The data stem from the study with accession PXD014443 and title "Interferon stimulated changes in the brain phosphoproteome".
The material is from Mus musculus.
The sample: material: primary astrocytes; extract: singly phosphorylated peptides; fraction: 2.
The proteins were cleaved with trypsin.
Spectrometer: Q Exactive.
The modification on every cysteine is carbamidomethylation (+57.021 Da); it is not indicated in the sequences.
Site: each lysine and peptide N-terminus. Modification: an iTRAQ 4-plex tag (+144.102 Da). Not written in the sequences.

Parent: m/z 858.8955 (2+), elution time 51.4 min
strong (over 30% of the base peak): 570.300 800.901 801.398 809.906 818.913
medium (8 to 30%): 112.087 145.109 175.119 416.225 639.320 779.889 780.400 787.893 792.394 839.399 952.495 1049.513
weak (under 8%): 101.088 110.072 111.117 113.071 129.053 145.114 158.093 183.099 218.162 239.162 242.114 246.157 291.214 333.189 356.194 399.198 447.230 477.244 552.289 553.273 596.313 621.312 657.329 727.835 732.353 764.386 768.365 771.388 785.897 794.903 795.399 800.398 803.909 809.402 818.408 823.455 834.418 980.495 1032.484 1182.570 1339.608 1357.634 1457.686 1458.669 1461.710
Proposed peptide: TSSGFRAES(+79.97)PGPGSR, probability 99%
Modified residues: phosphorylation on S9
Chemical formula: C65[13C]3H110N22[15N]O27P
Error: +0.8 ppm
Share of listed intensity explained: 55%
Backbone bonds with an ion: 7 of 14
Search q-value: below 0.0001
Protein: E3 ubiquitin-protein ligase MYCBP2 (Mycbp2, Q7TPH6)
Protein's organism: Mus musculus
Order not fixed by the main ion series: S3-G4, F5-E8, P10-G11, P12-S14
Fragment matches: 809.906 = parent-H3PO4^2+; 570.300 = y6; 1049.513 = b9-H3PO4; 175.119 = y1; 416.225 = y4; 839.399 = y9-H3PO4; 952.495 = a8; 112.087 = imm R-NH3; 639.320 = y7-H3PO4; 145.109 = intact tag; 399.198 = y4-NH3; 158.093 = y1-NH3; 218.162 = a1; 980.495 = b8; 552.289 = y6-H2O; 768.365 = y8-H3PO4; 834.418 = b7-NH3; 477.244 = b4; 553.273 = y6-NH3; 246.157 = b1; 333.189 = b2; 242.114 = int PGS